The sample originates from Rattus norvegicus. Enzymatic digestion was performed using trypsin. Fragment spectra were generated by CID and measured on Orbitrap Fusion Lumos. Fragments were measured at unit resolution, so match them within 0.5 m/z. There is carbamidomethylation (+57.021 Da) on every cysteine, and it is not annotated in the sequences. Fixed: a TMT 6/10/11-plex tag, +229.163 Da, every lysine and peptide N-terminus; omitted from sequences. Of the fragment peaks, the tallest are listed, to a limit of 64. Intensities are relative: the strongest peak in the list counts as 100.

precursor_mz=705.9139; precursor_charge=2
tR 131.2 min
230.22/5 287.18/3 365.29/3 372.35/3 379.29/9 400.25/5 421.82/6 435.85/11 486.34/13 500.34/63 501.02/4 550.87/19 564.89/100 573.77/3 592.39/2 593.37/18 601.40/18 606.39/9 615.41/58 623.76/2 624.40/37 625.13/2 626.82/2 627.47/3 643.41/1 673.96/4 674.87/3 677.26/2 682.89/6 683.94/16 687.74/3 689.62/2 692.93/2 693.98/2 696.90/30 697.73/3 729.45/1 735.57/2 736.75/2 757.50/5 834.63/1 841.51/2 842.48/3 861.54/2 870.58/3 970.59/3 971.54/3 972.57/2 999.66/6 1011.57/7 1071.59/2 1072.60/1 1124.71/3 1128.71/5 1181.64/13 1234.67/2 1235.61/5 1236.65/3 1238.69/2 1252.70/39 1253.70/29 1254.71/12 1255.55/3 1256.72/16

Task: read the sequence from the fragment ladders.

Precursor (2+) at m/z 705.9139: neutral mass 1409.813 Da.

Starting from a proton (1.007), the b series reads from the N-terminus:
b1 287.18: +286.17 = G with the terminal +229.16
b2 400.25: +113.07 = L/I
b3 757.50: +357.25 = K(+229.16)
b4 870.58: +113.08 = L/I
b5 999.66: +129.08 = E
b6 1128.71: +129.05 = E
MH+ - H2O - last b ion: 264.10 = possibly T + Y (order not shown)

So far the sequence reads GLKLEE[gap 264.10], with masses in place of the unread parts. Read L as L or I.

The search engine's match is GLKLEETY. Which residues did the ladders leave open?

- TY: calculated 264.111, observed 264.10
Peptide mass: 1409.817 Da (calculated).

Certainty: confident, 99%
Peaks accounted for: 564.89 = b6²⁺, 500.34 = b5²⁺, 615.41 = b7²⁺, 696.90 = precursor-H2O²⁺, 435.85 = b4²⁺, 606.39 = b7-H2O²⁺, 1011.57 = y6, 999.66 = b5, 1128.71 = b6, 400.25 = b2, 757.50 = b3, 1124.71 = y7, 870.58 = b4, 287.18 = b1, 372.35 = a2